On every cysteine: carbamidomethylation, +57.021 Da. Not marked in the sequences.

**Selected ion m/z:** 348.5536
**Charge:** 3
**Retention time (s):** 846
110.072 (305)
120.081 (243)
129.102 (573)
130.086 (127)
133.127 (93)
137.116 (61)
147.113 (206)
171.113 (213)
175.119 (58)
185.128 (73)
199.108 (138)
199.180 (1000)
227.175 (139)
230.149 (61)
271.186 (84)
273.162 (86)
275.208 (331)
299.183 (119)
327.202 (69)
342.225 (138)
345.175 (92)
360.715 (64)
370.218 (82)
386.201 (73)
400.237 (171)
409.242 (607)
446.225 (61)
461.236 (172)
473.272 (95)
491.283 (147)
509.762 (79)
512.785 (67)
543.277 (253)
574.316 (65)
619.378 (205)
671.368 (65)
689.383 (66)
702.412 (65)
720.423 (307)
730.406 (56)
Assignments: 147.11 is y1 | 275.21 is y2 | 491.28 is y4 | 619.38 is y5 | 720.42 is y6 | 360.72 is y6(2+) | 409.24 is y7(2+) | 273.16 is y7(3+) | 227.18 is b2 | 129.10 is y1-H2O | 130.09 is y1-NH3 | 473.27 is y4-H2O | 702.41 is y6-H2O | 400.24 is y7-H2O(2+) | 199.18 is a2 | 171.11 is int PT-CO | 199.11 is int PT | 230.15 is int TK | 327.20 is int PTK | 345.18 is int KTD | 446.23 is int TKTD | 543.28 is int PTKTD | 671.37 is int PTKTDK
Plausible peptides: {"LIPTKTDKK": "99%"}
Mods: none | Elemental formula: C47H86N12O14 | Calculated mass: 1042.6386 Da | Precursor error: +0.3 ppm | Intensity explained: 73% | Bond coverage: 6 of 8 | Protein match: Kinectin (KTN1, Q86UP2) | Species: Homo sapiens | Measured neutral mass: 1042.639 Da

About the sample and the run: Species: Homo sapiens. Enzymatic digestion was performed using trypsin. The spectra were recorded with HCD fragmentation.